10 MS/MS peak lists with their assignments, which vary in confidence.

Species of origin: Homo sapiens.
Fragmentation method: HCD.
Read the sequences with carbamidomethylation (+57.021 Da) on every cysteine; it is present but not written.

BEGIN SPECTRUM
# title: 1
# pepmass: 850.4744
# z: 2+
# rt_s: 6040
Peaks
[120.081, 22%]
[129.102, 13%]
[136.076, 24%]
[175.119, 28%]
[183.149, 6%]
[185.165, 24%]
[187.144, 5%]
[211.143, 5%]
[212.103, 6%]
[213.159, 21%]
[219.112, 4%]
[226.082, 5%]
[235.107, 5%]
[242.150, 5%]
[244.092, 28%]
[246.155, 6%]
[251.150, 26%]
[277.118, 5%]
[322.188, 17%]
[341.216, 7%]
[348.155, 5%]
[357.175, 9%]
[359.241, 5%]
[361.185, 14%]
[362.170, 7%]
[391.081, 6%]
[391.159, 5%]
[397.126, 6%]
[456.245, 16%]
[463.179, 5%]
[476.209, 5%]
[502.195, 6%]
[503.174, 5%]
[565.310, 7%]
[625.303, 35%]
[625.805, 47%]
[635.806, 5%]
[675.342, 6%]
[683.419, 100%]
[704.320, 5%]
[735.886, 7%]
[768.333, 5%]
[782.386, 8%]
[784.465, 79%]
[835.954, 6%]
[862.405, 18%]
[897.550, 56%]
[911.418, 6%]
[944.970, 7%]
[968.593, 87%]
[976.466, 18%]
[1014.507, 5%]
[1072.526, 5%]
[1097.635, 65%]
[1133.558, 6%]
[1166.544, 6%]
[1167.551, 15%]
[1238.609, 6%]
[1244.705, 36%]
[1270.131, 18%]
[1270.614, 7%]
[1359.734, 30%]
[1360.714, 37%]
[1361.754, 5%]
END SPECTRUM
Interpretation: VLQDFEALTPNLLAR (0.99)
Elemental formula: C77H126N20O23; Mass error: +2.2 ppm; Backbone bonds with an ion: 11 of 14
Peak identities:
- 175.12: y1
- 246.16: y2
- 359.24: y3
- 683.42: y6
- 784.47: y7
- 897.55: y8
- 968.59: y9
- 1097.64: y10
- 1244.71: y11
- 1359.73: y12
- 213.16: b2
- 341.22: b3
- 456.25: b4
- 735.89: y13-NH3++
- 185.17: a2
- 212.10: internal PN
- 242.15: internal LQ
- 244.09: internal QD
- 277.12: internal FE
- 348.16: internal FEA
- 357.18: internal LQD
- 391.16: internal QDF
- 463.18: internal DFEA
- 120.08: imm. F

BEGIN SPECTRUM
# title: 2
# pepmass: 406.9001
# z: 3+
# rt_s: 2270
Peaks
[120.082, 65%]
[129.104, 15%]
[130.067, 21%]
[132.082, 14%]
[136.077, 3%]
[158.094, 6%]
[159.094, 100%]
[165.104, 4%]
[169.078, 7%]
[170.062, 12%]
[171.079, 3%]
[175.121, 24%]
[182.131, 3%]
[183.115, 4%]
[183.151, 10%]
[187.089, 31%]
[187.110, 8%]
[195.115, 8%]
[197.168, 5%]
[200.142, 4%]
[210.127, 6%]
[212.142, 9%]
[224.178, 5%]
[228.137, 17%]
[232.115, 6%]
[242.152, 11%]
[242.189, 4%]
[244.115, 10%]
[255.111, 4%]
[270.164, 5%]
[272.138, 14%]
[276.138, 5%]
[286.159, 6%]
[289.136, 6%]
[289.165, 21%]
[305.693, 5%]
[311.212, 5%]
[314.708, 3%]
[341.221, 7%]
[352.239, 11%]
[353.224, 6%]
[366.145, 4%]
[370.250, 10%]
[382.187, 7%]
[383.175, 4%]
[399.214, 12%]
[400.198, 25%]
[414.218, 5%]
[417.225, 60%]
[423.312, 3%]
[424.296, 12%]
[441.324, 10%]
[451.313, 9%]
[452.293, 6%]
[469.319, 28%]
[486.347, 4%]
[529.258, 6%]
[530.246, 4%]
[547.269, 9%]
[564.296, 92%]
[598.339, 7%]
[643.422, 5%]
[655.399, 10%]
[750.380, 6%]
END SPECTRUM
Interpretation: QVKIWFQNR (0.99)
Elemental formula: C57H87N17O13; Mass error: +9.5 ppm; Backbone bonds with an ion: 6 of 8
Peak identities:
- 175.12: y1
- 289.17: y2
- 417.23: y3
- 564.30: y4
- 750.38: y5
- 228.14: b2
- 469.32: b4
- 655.40: b5
- 158.09: y1-NH3
- 272.14: y2-NH3
- 399.21: y3-H2O
- 400.20: y3-NH3
- 547.27: y4-NH3
- 210.13: b2-H2O
- 451.31: b4-H2O
- 452.29: b4-NH3
- 200.14: a2
- 441.32: a4
- 242.19: internal KI
- 276.14: internal FQ
- 120.08: imm. F
- 159.09: imm. W

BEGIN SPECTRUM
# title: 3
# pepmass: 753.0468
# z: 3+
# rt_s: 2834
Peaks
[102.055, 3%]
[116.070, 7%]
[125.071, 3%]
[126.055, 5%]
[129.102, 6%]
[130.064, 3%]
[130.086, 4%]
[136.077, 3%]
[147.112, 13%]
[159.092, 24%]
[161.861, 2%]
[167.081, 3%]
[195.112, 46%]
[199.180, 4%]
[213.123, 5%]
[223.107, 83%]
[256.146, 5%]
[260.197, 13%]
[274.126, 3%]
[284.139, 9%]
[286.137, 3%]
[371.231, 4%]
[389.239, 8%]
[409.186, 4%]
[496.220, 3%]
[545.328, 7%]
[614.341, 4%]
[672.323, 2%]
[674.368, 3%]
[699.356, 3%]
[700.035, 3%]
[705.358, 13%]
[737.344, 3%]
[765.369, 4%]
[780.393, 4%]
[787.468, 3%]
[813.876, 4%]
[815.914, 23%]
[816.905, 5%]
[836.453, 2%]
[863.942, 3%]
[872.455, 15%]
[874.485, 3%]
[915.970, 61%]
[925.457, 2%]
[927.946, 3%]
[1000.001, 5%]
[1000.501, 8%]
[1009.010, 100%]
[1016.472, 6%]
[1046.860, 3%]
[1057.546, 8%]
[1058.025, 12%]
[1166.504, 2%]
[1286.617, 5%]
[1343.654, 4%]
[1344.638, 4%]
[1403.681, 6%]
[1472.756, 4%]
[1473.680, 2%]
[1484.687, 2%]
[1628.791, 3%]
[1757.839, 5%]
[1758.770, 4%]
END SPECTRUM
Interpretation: [+42.0106]-TPWSLARPQGSCSLEGVEIK (0.99)
Elemental formula: C98H157N27O32S; Mass error: -1.0 ppm; Backbone bonds with an ion: 13 of 19
Peak identities:
- 147.11: y1
- 260.20: y2
- 389.24: y3
- 545.33: y5
- 674.37: y6
- 874.49: y8
- 1403.68: y13
- 780.39: y14++
- 815.91: y15++
- 872.46: y16++
- 915.97: y17++
- 1009.01: y18++
- 1057.55: y19++
- 705.36: y19+++
- 129.10: y1-H2O
- 130.09: y1-NH3
- 371.23: y3-H2O
- 863.94: y16-NH3++
- 1000.00: y18-H2O++
- 1000.50: y18-NH3++
- 223.11: b2-H2O
- 409.19: b3-H2O
- 496.22: b4-H2O
- 116.07: a1
- 213.12: a2
- 256.15: internal PW-CO
- 284.14: internal PW
- 286.14: internal EGV
- 102.06: imm. E
- 159.09: imm. W

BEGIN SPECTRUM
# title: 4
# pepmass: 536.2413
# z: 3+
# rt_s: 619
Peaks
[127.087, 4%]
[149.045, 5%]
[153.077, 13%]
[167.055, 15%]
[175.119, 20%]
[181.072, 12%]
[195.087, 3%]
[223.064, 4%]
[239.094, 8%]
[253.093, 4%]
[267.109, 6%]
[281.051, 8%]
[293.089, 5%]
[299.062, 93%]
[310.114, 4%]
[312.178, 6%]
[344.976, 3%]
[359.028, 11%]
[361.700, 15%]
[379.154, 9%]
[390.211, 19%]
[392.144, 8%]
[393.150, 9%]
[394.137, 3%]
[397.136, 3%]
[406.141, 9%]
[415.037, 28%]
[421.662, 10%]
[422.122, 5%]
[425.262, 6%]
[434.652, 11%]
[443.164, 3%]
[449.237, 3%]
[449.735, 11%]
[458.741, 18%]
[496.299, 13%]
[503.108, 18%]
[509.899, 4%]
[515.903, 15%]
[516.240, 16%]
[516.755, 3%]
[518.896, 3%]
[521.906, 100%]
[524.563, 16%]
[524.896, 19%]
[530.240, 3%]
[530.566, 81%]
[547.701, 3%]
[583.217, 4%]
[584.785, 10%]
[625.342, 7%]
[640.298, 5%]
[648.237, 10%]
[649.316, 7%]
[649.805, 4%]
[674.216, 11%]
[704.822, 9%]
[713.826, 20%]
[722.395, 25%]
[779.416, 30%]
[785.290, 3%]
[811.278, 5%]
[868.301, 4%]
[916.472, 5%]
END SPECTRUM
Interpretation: [+43.0058]-HEEHDHGPEALHR (0.99)
Elemental formula: C66H95N25O23; Mass error: -0.7 ppm; Backbone bonds with an ion: 11 of 12
Peak identities:
- 175.12: y1
- 312.18: y2
- 425.26: y3
- 496.30: y4
- 625.34: y5
- 722.40: y6
- 361.70: y6++
- 779.42: y7
- 390.21: y7++
- 916.47: y8
- 458.74: y8++
- 584.79: y10++
- 713.83: y12++
- 181.07: b1
- 310.11: b2
- 443.16: b7++
- 449.74: y8-H2O++
- 640.30: y11-H2O++
- 704.82: y12-H2O++
- 153.08: a1
- 530.24: precursor-H2O+++
- 530.57: precursor-NH3+++
- 195.09: internal HG
- 253.09: internal HD
- 267.11: internal EH

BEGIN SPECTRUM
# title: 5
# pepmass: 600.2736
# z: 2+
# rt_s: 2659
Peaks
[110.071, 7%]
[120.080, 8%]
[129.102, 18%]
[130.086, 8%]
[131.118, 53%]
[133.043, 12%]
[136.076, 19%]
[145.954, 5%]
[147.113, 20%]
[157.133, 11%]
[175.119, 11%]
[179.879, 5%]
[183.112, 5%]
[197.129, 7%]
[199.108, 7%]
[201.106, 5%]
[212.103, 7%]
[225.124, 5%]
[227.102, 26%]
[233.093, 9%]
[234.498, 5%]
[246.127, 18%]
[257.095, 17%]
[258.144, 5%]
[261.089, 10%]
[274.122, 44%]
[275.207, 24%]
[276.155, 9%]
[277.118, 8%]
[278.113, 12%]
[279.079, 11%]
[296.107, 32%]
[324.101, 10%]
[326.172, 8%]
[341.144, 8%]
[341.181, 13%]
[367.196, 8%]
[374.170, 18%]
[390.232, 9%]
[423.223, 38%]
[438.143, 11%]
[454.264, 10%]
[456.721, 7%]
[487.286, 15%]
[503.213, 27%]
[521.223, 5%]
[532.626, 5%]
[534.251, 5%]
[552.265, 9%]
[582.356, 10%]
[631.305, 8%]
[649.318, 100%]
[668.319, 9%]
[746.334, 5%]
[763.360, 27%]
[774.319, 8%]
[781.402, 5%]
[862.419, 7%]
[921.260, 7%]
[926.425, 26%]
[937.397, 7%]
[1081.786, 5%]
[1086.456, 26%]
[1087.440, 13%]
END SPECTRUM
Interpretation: ICYNPEFEK (0.99)
Elemental formula: C54H78N12O17S; Mass error: -0.2 ppm; Backbone bonds with an ion: 8 of 8
Peak identities:
- 147.11: y1
- 276.16: y2
- 423.22: y3
- 552.27: y4
- 649.32: y5
- 763.36: y6
- 926.43: y7
- 1086.46: y8
- 274.12: b2
- 129.10: y1-H2O
- 130.09: y1-NH3
- 258.14: y2-H2O
- 534.25: y4-H2O
- 631.31: y5-H2O
- 746.33: y6-NH3
- 246.13: a2
- 199.11: internal PE-CO
- 212.10: internal NP
- 227.10: internal PE
- 277.12: internal EF
- 278.11: internal YN
- 296.11: internal CY-CO
- 324.10: internal CY
- 341.14: internal NPE
- 374.17: internal PEF
- 438.14: internal CYN
- 503.21: internal PEFE
- 120.08: imm. F
- 133.04: imm. C(cam)
- 136.08: imm. Y

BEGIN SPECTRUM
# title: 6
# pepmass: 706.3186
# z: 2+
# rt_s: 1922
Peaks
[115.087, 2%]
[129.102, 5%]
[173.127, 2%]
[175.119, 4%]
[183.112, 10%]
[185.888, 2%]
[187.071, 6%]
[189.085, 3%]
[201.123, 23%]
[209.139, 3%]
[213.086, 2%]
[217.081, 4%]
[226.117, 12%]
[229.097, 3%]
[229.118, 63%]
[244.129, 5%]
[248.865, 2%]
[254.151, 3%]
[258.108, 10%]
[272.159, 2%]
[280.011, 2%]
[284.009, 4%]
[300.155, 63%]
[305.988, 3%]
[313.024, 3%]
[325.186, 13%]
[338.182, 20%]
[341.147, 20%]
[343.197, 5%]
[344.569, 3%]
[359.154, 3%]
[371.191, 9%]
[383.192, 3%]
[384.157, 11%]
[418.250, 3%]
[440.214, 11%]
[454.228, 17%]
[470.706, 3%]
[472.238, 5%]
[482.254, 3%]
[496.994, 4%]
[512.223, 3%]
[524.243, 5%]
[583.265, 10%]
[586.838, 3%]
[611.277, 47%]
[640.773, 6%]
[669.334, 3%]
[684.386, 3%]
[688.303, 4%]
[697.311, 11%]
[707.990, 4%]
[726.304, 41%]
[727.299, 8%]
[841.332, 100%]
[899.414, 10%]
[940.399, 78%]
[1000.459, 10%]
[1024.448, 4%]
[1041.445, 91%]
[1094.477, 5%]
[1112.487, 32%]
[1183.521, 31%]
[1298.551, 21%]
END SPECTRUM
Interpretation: IDAATVDDSGEYR (0.99)
Elemental formula: C58H90N16O25; Mass error: -2.6 ppm; Backbone bonds with an ion: 11 of 12
Peak identities:
- 175.12: y1
- 338.18: y2
- 524.24: y4
- 611.28: y5
- 726.30: y6
- 841.33: y7
- 940.40: y8
- 470.71: y8++
- 1041.45: y9
- 1112.49: y10
- 1183.52: y11
- 1298.55: y12
- 229.12: b2
- 300.16: b3
- 371.19: b4
- 472.24: b5
- 512.22: y9-H2O++
- 1094.48: y10-H2O
- 640.77: y12-H2O++
- 454.23: b5-H2O
- 201.12: a2
- 272.16: a3
- 343.20: a4
- 697.31: precursor-H2O++
- 187.07: internal DA
- 226.12: internal AAT-H2O
- 244.13: internal AAT
- 258.11: internal DAA
- 359.15: internal DAAT

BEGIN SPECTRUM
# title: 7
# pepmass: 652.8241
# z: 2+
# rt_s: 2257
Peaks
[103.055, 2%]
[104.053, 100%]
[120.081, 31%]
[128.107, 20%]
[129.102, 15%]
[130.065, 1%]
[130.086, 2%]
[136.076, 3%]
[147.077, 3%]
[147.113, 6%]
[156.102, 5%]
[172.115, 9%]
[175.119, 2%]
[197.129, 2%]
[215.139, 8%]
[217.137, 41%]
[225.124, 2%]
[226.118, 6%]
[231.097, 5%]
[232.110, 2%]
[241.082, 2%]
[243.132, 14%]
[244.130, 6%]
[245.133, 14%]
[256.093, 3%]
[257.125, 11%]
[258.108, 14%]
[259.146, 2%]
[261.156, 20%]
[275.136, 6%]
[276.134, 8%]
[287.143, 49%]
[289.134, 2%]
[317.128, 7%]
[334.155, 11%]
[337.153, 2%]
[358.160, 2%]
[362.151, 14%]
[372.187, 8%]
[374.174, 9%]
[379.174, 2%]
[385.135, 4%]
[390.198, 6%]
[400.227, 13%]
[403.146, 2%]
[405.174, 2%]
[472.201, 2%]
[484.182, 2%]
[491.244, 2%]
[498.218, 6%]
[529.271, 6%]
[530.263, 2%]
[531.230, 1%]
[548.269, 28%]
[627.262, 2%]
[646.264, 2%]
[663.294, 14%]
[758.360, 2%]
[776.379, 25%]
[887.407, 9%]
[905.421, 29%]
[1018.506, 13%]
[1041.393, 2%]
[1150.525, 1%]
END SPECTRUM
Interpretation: [+42.0106]-LMLELDGTENK (0.99)
Elemental formula: C55H93N13O21S; Mass error: +0.5 ppm; Backbone bonds with an ion: 10 of 10
Peak identities:
- 147.11: y1
- 261.16: y2
- 390.20: y3
- 491.24: y4
- 548.27: y5
- 663.29: y6
- 776.38: y7
- 905.42: y8
- 1018.51: y9
- 156.10: b1
- 287.14: b2
- 400.23: b3
- 529.27: b4
- 129.10: y1-H2O
- 130.09: y1-NH3
- 244.13: y2-NH3
- 372.19: y3-H2O
- 646.26: y6-NH3
- 887.41: y8-H2O
- 128.11: a1
- 259.15: a2
- 215.14: internal LE-CO
- 217.14: internal ML-CO
- 225.12: internal LE-H2O
- 231.10: internal TE
- 243.13: internal LE
- 245.13: internal ML
- 358.16: internal ELD
- 374.17: internal MLE
- 403.15: internal DGTE
- 104.05: imm. M

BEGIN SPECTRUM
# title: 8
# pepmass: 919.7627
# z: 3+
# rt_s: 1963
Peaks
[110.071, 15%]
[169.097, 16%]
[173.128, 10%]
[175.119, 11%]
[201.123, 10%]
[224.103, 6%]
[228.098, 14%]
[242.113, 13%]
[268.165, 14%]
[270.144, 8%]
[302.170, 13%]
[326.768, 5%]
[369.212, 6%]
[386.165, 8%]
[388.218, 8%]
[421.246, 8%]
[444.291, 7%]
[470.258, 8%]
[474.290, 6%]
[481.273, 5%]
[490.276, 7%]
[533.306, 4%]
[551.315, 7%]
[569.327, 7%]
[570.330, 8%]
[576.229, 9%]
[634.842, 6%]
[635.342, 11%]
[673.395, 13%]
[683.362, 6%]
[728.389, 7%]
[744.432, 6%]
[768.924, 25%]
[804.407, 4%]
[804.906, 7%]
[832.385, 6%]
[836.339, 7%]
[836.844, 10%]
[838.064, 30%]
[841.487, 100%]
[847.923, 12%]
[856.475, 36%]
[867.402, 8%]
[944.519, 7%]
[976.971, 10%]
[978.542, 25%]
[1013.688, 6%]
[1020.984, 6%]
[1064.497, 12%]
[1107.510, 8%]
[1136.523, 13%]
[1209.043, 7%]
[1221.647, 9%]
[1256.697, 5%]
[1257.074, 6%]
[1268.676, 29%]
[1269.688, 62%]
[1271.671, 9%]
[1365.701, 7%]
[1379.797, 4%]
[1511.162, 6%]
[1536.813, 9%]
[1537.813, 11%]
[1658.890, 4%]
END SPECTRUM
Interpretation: ASSPGSGSSSGSNSGGGAGSGSVHPAGTAGVLR (0.90)
Elemental formula: C108H177N39O46; Mass error: -1.7 ppm; Backbone bonds with an ion: 13 of 32
Peak identities:
- 175.12: y1
- 444.29: y4
- 673.40: y7
- 744.43: y8
- 841.49: y9
- 421.25: y9++
- 978.54: y10
- 1221.65: y13
- 1365.70: y15
- 683.36: y15++
- 804.41: y19++
- 847.92: y20++
- 976.97: y23++
- 1107.51: y26++
- 838.06: y30+++
- 481.27: y10-NH3++
- 228.10: b3-H2O
- 224.10: internal SPG-H2O
- 242.11: internal SPG
- 386.17: internal PGSGS
- 110.07: imm. H
- 804.91: y19++ M+1

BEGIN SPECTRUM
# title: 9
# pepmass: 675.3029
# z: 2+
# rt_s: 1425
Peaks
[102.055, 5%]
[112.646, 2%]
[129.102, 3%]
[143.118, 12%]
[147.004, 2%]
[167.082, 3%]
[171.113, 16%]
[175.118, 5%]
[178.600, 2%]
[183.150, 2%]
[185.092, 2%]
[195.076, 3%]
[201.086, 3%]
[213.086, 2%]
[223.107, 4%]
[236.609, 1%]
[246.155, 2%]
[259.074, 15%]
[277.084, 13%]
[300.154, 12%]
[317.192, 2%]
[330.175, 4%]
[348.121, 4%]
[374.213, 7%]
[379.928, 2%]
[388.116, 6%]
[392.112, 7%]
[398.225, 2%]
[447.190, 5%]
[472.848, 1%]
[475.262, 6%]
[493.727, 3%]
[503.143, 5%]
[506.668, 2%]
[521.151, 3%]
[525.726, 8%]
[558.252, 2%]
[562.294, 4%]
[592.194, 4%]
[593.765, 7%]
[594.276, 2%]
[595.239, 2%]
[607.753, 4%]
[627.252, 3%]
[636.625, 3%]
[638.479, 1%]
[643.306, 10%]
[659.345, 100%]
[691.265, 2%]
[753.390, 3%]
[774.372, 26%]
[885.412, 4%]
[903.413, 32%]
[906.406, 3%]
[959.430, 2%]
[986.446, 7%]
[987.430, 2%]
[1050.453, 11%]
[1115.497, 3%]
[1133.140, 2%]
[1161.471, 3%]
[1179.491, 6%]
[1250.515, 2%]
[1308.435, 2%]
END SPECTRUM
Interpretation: VAEM[+15.9949]EDPSTGAAR (0.99)
Elemental formula: C53H88N16O23S; Mass error: -1.2 ppm; Backbone bonds with an ion: 11 of 12
Peak identities:
- 175.12: y1
- 246.16: y2
- 317.19: y3
- 374.21: y4
- 475.26: y5
- 562.29: y6
- 659.35: y7
- 330.18: y7++
- 774.37: y8
- 903.41: y9
- 1050.45: y10
- 525.73: y10++
- 1179.49: y11
- 171.11: b2
- 300.15: b3
- 447.19: b4
- 691.27: b6
- 986.45: y10-CH4SO
- 493.73: y10-CH4SO++
- 1115.50: y11-CH4SO
- 1161.47: y11-H2O
- 143.12: a2
- 643.31: precursor-CH4SO++
- 167.08: internal PS-H2O
- 185.09: internal PS
- 201.09: internal AE
- 213.09: internal DP
- 259.07: internal EM[+15.9949]-H2O
- 277.08: internal EM[+15.9949]
- 348.12: internal AEM[+15.9949]
- 392.11: internal M[+15.9949]ED
- 521.15: internal EM[+15.9949]ED
- 102.06: imm. E

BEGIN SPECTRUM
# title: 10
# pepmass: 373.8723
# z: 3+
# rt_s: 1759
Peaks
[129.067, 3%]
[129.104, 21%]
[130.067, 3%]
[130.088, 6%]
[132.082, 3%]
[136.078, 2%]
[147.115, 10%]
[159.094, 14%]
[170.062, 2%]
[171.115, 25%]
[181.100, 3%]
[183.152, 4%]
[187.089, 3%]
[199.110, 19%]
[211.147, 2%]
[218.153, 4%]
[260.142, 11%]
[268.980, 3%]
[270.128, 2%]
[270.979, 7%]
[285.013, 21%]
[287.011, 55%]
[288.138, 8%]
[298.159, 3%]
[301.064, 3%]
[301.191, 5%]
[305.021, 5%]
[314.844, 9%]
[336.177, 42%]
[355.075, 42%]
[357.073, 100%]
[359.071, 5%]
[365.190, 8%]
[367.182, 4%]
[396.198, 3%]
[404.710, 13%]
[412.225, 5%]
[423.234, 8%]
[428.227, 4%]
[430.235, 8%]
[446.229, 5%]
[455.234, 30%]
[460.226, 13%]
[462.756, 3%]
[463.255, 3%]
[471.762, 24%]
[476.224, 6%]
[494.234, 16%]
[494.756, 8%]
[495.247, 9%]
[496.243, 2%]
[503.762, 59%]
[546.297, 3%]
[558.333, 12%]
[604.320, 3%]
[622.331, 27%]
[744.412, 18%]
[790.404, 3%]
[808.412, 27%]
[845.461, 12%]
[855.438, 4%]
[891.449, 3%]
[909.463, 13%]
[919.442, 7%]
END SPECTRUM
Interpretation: LPTN[+0.9840]AQSFIK (0.80); LPTNAQ[+0.9840]SFIK (0.10)
Peak identities (top candidate):
- 147.12: y1
- 808.41: y7
- 404.71: y7++
- 909.46: y8
- 455.23: y8++
- 503.76: y9++
- 336.18: y9+++
- 211.15: b2
- 130.09: y1-NH3
- 790.40: y7-H2O
- 396.20: y7-NH3++
- 891.45: y8-H2O
- 446.23: y8-H2O++
- 494.76: y9-H2O++
- 495.25: y9-NH3++
- 183.15: a2